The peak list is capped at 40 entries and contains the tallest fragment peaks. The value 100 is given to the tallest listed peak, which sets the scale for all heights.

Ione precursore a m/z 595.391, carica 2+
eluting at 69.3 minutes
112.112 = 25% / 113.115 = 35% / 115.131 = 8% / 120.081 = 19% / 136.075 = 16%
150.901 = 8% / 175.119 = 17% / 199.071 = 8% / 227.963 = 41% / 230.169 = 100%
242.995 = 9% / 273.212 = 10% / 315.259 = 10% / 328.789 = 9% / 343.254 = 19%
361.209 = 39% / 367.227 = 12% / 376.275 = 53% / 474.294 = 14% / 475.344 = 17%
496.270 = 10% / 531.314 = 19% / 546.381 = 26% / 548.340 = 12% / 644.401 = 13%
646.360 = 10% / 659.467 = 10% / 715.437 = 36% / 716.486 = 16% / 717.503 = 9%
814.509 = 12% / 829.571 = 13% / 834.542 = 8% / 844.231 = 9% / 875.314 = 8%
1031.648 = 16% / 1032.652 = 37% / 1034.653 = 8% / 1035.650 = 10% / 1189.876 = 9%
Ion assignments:
376.275 y(1) +K[TMT6plex]
475.344 y(2) +V
546.381 y(3) +A
659.467 y(4) +L
716.486 y(5) +G
829.571 y(6) +L
361.209 b(1) +[TMT6plex]-M
474.294 b(2) +L
531.314 b(3) +G
644.401 b(4) +L
715.437 b(5) +A
814.509 b(6) +V
230.169 cleaved tag
Potential peptides: {"[TMT6plex]-MLGLAVK[TMT6plex]": "secure"}
PTMs: a TMT 6/10/11-plex tag on the N-terminus and a TMT 6/10/11-plex tag on K7; Molecular formula: C49[13C]8H102N10[15N]2O12S; Monoisotopic mass: 1188.7670 Da; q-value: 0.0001; Source protein: Prohibitin (Phb2, A8DYI6); Neutral mass: 1188.767 Da

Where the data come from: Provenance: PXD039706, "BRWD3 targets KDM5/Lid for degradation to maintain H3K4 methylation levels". organism=Drosophila melanogaster. Experimental condition: material: embryos; time: 18-24 h after egg laying; extract: anti-HA immunoprecipitation; mixed conditions: BRWD3-HA IP and Oregon-R control IP, 3 replicates each. The digestion used trypsin. Spectra were recorded on Orbitrap Fusion using HCD fragmentation.